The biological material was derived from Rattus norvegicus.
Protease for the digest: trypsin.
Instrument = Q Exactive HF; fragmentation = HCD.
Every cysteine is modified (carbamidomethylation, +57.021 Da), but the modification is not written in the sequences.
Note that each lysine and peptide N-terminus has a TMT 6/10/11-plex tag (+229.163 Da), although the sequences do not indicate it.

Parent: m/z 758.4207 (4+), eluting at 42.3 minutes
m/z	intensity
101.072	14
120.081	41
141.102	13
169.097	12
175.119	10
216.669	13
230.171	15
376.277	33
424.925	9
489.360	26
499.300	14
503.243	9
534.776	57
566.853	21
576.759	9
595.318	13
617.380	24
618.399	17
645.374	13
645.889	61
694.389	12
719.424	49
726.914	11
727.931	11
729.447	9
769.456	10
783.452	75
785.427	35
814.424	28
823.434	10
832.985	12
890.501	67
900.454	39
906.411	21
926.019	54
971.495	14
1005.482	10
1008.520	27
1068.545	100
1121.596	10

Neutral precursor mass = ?
With 1.00728 as the proton mass, (m/z − 1.00728) × 4 = 3029.654 Da.

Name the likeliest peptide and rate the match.
TKTETITGFQVDAIPANGQTPVQR, probability 99%

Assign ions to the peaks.
m/z 783.452: b10^2
m/z 890.501: b12^2
m/z 645.889: b8^2
m/z 926.019: b13^2
m/z 719.424: b9^2
m/z 120.081: immonium F
m/z 785.427: y7
m/z 617.380: b7^2
m/z 566.853: b6^2
m/z 230.171: cleaved tag
m/z 101.072: immonium Q
m/z 499.300: y4
m/z 141.102: int(PA-CO)
m/z 832.985: b11^2
m/z 169.097: int(PA)
m/z 175.119: y1

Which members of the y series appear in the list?
y1, y4 and y7.

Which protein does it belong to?
Fibronectin (Fn1, P04937), residues 1926 to 1949.

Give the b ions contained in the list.
b6, b7, b8, b9, b10, b11, b12 and b13.